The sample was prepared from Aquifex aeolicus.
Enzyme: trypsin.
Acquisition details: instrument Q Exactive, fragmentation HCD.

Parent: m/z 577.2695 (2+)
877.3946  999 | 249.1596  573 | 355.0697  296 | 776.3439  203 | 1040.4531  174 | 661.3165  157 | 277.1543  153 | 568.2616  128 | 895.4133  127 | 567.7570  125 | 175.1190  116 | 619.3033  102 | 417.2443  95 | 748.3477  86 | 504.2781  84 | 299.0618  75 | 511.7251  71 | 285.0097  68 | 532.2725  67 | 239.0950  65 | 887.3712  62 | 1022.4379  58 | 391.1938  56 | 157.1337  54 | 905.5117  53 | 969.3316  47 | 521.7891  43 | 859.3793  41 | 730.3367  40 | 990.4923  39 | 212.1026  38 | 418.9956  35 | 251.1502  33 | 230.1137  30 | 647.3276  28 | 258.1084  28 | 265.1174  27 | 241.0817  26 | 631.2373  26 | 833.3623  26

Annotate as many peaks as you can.
175.12	y1 +R
417.24	y3 +LE
532.27	y4 +D
661.32	y5 +E
776.34	y6 +D
877.39	y7 +T
1040.45	y8 +Y
277.15	b2 +LY
859.38	y7-H2O
1022.44	y8-H2O
511.73	y8-H2O 2+
249.16	a2
568.26	prec-H2O 2+
265.12	int YT

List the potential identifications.
LYTDEDLER (high, 99%)

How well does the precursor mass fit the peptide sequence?
Theoretical m/z 577.2722; mass error -4.7 ppm.

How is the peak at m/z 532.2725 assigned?
Assignment for m/z 532.2725: y4, i.e. the last 4 residues (DLER), charge 1+.